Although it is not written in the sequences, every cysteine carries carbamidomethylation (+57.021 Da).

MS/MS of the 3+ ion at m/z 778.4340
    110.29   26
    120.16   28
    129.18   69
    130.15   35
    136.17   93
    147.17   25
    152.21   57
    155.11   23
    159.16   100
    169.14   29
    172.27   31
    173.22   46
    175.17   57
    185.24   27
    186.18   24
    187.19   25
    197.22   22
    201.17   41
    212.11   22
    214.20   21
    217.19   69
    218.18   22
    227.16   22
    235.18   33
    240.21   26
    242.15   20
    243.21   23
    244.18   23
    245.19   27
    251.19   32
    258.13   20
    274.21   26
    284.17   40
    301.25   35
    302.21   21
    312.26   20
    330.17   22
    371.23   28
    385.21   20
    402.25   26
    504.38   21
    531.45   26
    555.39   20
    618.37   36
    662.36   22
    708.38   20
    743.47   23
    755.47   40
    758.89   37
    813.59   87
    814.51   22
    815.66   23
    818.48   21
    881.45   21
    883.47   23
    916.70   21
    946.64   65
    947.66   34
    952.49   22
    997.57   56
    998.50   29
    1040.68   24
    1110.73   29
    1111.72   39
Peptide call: SLTSLAMLTGNLGKPHAGVNPVR [99%]
Modifications: none
Bonds covered: 10 of 22
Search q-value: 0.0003
Protein match: Formate dehydrogenase H (fdhF, P07658)
Organism: Escherichia coli
Fragment annotation: {"175.17": "y1", "274.21": "y2", "371.23": "y3", "243.21": "y4^2", "946.64": "y9", "708.38": "y14^2", "758.89": "y15^2", "815.66": "y16^2", "881.45": "y17^2", "201.17": "b2", "284.17": "b3-H2O", "555.39": "b6-H2O", "173.22": "a2", "110.29": "imm H", "947.66": "y9 iso1"}

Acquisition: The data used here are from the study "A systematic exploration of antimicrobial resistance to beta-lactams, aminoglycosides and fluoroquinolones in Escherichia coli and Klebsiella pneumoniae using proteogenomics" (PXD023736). The sample under study is from Escherichia coli. The peptides result from digestion with trypsin. Which instrument and fragmentation? Orbitrap Fusion Lumos and HCD. Fragment masses are of low resolution, good to about 0.5 m/z.